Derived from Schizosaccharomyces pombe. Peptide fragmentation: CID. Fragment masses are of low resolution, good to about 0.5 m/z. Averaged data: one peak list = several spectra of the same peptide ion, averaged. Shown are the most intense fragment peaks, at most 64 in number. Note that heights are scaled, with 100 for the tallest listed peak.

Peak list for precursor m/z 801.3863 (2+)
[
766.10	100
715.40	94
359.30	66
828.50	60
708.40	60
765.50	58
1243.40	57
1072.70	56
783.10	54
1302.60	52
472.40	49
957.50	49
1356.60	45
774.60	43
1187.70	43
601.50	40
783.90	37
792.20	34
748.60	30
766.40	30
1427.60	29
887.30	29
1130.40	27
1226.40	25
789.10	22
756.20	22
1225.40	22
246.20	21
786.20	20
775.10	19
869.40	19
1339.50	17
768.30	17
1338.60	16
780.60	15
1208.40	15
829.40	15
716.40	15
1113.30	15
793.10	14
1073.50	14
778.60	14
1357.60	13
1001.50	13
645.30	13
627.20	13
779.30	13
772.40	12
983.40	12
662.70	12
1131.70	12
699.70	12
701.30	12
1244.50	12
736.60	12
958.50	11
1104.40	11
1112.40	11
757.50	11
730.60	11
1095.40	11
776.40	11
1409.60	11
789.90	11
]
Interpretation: GELDDDELNEILAR
Probability: 0.99
Also possible: none in contention
Bonds covered: 12 of 13 | Residues whose order the peaks leave open: G1-E2
Ions assigned:
y(2)	246.20
y(3)	359.30
y(4)	472.40
y(5)	601.50
y(6)	715.40
y(7)	828.50
y(8)	957.50
y(9)	1072.70
y(10)	1187.70
y(11)	1302.60
y(12)++	708.40
b(6)	645.30
b(8)	887.30
b(9)	1001.50
b(10)	1130.40
b(11)	1243.40
b(12)	1356.60
b(13)	1427.60
b(6)-H2O	627.20
b(7)-H2O	756.20
b(8)-H2O	869.40
b(9)-H2O	983.40
b(10)-H2O	1112.40
b(10)-NH3	1113.30
b(11)-H2O	1225.40
b(11)-NH3	1226.40
b(12)-H2O	1338.60
b(12)-NH3	1339.50
b(13)-H2O	1409.60
p-H2O++	792.20
y(6) isotope	716.40
y(7) isotope	829.40
y(8) isotope	958.50
y(9) isotope	1073.50
b(11) isotope	1244.50
b(12) isotope	1357.60